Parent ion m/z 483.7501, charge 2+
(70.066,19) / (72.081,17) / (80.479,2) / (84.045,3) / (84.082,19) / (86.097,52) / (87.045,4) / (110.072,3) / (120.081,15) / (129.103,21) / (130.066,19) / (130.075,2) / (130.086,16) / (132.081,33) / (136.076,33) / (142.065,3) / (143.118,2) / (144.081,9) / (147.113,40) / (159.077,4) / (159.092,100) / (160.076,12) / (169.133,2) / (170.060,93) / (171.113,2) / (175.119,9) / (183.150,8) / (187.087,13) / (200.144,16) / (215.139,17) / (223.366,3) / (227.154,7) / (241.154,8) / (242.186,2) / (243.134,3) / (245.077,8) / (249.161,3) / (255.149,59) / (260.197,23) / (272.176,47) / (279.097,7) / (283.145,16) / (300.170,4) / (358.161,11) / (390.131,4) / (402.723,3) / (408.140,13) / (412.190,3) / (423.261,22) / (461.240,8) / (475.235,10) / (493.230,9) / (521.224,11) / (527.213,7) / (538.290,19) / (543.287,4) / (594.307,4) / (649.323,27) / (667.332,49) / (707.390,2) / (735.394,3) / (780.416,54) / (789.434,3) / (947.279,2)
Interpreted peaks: 84.045 is E-H2O immonium, 84.082 is K-NH3 immonium, 86.097 is L/I immonium, 129.103 is y1-H2O, 130.086 is y1-NH3, 136.076 is Y immonium, 147.113 is y1, 159.092 is W immonium, 215.139 is internal LE-CO, 242.186 is y2-H2O, 243.134 is internal LE, 245.077 is internal ED, 260.197 is y2, 272.176 is a2, 279.097 is internal DY, 300.170 is b2, 358.161 is internal LED, 390.131 is internal EDY-H2O, 408.140 is internal EDY, 423.261 is y3, 475.235 is prec-NH3²⁺, 521.224 is internal LEDY, 538.290 is y4, 649.323 is y5-H2O, 667.332 is y5, 780.416 is y6
Best candidate: WLEDYLK
Match confidence: 0.99
Mods: none
Calculated mass: 965.4858 Da
Bonds covered: 6 of 6
Protein: Elongation factor 3 (SMACR_03040, A0A8S8ZNZ7)
Location: 593-599
Taxon: Sordaria macrospora
Observed mass: 965.486 Da

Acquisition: Sample organism: Sordaria macrospora. Digested with trypsin. The measurements were made on Q Exactive HF. Peaks come from MaxQuant's processed lists, in which most multiply charged fragments are given as 1+.